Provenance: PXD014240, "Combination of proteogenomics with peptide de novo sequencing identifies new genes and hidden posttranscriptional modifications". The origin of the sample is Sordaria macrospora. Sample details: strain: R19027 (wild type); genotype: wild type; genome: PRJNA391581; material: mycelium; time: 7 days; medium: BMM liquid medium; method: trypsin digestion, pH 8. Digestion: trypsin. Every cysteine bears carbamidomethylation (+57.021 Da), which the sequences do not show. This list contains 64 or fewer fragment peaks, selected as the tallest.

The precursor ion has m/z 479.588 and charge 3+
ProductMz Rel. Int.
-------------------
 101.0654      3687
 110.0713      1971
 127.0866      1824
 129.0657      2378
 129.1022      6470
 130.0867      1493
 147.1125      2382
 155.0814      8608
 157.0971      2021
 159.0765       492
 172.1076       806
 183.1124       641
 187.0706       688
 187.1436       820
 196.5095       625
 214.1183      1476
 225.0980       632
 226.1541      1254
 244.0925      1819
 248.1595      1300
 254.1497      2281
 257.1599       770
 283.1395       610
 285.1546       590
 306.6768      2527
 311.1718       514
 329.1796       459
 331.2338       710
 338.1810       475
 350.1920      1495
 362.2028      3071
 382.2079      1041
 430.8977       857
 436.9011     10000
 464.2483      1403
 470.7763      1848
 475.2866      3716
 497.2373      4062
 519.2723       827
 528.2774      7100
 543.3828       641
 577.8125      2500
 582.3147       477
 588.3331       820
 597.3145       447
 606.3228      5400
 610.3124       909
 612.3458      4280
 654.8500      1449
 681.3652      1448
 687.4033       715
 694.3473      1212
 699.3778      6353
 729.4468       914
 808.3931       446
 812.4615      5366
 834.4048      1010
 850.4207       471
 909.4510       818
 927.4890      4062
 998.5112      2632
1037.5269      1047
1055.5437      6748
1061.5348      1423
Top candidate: GAPGVGADLSHINTK, 99%
Chemical formula: C61H101N19O21
Monoisotopic mass: 1435.7419 Da
Share of listed intensity explained: 82%
Bond coverage: 12 of 14
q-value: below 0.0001
Neutral mass: 1435.742 Da
Marked peaks:
y1: 147.1125
y2: 248.1595
y3: 362.2028
y4: 475.2866
y5: 612.3458
y5^2+: 306.6768
y6: 699.3778
y6^2+: 350.1920
y7: 812.4615
y8: 927.4890
y8^2+: 464.2483
y10: 1055.5437
y10^2+: 528.2774
y11^2+: 577.8125
y12^2+: 606.3228
y13^2+: 654.8500
y13^3+: 436.9011
b2: 129.0657
b4: 283.1395
b5: 382.2079
y1-H2O: 129.1022
y1-NH3: 130.0867
y6-H2O: 681.3652
y10-H2O: 1037.5269
y10-H2O^2+: 519.2723
y12-H2O^2+: 597.3145
int PG-CO: 127.0866
int PG: 155.0814
int GV: 157.0971
int AD-CO: 159.0765
int AD: 187.0706
int GVG: 214.1183
int SH: 225.0980
int GAD: 244.0925
int PGV: 254.1497
int GVGA: 285.1546
int PGVG: 311.1718
int INT: 329.1796
int LSH: 338.1810
int PGVGAD: 497.2373
imm H: 110.0713